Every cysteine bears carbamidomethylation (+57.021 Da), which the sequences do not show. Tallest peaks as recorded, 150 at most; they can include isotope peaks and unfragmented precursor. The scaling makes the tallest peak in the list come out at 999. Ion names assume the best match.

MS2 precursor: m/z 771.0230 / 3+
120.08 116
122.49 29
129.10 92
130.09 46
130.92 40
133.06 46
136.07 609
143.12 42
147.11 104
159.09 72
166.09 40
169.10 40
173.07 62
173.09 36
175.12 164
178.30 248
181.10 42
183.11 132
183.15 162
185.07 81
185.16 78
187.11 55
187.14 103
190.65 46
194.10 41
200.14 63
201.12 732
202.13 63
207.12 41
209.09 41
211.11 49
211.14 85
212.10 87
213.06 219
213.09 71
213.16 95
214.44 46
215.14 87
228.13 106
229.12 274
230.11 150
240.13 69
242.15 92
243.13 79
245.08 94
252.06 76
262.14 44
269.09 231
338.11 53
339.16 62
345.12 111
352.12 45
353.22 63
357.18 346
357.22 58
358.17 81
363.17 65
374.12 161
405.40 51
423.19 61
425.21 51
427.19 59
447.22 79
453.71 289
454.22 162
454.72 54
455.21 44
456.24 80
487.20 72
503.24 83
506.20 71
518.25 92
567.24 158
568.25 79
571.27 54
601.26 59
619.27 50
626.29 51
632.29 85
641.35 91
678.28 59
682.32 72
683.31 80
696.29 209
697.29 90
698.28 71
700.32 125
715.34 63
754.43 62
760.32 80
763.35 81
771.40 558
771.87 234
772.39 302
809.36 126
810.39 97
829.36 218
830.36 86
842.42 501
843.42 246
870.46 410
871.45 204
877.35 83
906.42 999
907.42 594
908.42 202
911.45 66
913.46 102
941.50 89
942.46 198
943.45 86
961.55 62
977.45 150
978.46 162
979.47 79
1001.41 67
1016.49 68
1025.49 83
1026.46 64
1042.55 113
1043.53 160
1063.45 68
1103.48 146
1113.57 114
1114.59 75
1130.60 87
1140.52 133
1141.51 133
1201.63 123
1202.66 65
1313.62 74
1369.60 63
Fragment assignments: 147.11 y1 +K; 423.19 y3 +M(ox)E; 212.10 y3++; 567.24 y5 +GS; 696.29 y6 +E; 809.36 y7 +L; 906.42 y8 +P; 453.71 y8++; 977.45 y9 +A; 1140.52 y10 +Y; 1369.60 y12 +TQ; 229.12 b2 +DL; 357.18 b3 +Q; 456.24 b4 +V; 571.27 b5 +D; 700.32 b6 +E; 829.36 b7 +E; 129.10 y1-H2O; 130.09 y1-NH3; 503.24 y5-CH4SO; 632.29 y6-CH4SO; 678.28 y6-H2O; 842.42 y8-CH4SO; 913.46 y9-CH4SO; 211.11 b2-H2O; 339.16 b3-H2O; 1025.49 b9-H2O; 1026.46 b9-NH3; 201.12 a2; 169.10 internal AP; 183.15 internal PL-CO; 187.14 internal IT-CO; 200.14 internal QV-CO; 211.14 internal PL; 215.14 internal IT; 228.13 internal QV; 230.11 internal TQ; 242.15 internal LQ; 243.13 internal EI; 245.08 internal DE; 363.17 internal QYA; 374.12 internal DEE; 487.20 internal DEEI; 136.07 imm Y; 202.13 a2 M+1; 454.22 y8++ M+1; 454.72 y8++ M+2; 697.29 y6 M+1; 830.36 b7 M+1; 843.42 y8-CH4SO M+1; 907.42 y8 M+1; 908.42 y8 M+2
Proposed peptide: DLQVDEEITQYAPLEGSM(ox)EK [high]
Formula: C98H155N23O39S
Theoretical neutral mass: 2310.0573 Da
Matched intensity: 53%
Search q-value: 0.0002
Neutral mass: 2310.047 Da
Order taken from the database: D1-L2, T9-Q10, G16-S17, M18-E19

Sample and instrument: Sample species: Methanococcus maripaludis. Sample details: material: Strep-Tactin affinity-purified protein complexes. Digest: trypsin. The mass spectrometer used for acquisition was Orbitrap Fusion Lumos.